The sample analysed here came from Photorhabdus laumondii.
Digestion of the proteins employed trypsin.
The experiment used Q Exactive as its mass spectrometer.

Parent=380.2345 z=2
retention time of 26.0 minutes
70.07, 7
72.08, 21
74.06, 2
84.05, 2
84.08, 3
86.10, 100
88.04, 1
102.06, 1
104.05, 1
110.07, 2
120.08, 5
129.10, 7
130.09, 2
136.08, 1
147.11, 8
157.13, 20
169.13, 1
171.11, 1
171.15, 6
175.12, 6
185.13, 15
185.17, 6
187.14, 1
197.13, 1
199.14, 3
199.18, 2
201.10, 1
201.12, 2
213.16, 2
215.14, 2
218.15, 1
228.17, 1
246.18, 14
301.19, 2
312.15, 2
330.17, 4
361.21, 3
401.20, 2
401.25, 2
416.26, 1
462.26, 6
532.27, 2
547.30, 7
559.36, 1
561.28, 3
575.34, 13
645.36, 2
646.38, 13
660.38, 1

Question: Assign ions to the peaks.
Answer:
mz,ion
147.11,y1 +K
246.18,y2 +V
361.21,y3 +D
462.26,y4 +T
575.34,y5 +L
646.38,y6 +A
185.13,b2 +LA
129.10,y1-H2O
130.09,y1-NH3
228.17,y2-H2O
157.13,a2
187.14,internal LT-CO
197.13,internal LT-H2O
215.14,internal LT
312.15,internal LTD-H2O
330.17,internal LTD
401.20,internal ALTD
72.08,immonium V
74.06,immonium T
84.08,immonium K-NH3
86.10,immonium L/I
88.04,immonium D

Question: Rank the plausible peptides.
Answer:
1. LALTDVK: firm, 99%

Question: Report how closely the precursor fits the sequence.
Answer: That is an error of +0.8 ppm, since the calculated m/z is 380.2342.